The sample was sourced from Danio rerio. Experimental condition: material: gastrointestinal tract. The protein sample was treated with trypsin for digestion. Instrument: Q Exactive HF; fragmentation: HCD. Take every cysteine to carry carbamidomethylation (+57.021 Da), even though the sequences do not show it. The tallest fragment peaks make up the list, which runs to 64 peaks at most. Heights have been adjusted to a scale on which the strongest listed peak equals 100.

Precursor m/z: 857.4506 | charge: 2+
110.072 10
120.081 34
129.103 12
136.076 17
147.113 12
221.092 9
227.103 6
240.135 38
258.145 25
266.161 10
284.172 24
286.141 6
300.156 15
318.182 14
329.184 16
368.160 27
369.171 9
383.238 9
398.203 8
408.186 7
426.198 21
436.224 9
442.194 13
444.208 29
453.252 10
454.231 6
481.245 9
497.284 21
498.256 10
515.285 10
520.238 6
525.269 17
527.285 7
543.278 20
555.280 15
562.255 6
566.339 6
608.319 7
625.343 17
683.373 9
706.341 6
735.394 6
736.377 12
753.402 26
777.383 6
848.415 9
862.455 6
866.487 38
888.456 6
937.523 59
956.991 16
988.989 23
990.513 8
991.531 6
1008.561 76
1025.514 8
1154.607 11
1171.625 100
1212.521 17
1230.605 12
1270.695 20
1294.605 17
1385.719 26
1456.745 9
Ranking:
1. GSLADVYAALQQNVHK: firm
PTMs: none
Calculated monoisotopic mass: 1712.8846 Da
Matched intensity: 69%
Cleavages seen: 13 of 15
Protein: Acyl-CoA thioesterase 19 (acot19, Q5U3W6)
Species: Danio rerio
Stretches of unproven order: G1-L3
Fragment annotation:
- 110.072: imm H
- 129.103: y1-H2O
- 136.076: imm Y
- 147.113: y1
- 240.135: b3-H2O
- 258.145: b3
- 266.161: y2-H2O
- 284.172: y2
- 286.141: int(ADV)
- 300.156: int(LAD)
- 329.184: b4
- 383.238: y3
- 426.198: b5-H2O
- 444.208: b5
- 497.284: y4
- 515.285: a6
- 525.269: b6-H2O
- 543.278: b6
- 608.319: y5-NH3
- 625.343: y5
- 706.341: b7
- 736.377: y6-NH3
- 753.402: y6
- 777.383: b8
- 848.415: b9
- 866.487: y7
- 937.523: y8
- 991.531: y9-NH3
- 1008.561: y9
- 1154.607: y10-NH3
- 1171.625: y10
- 1270.695: y11
- 1385.719: y12
- 1456.745: y13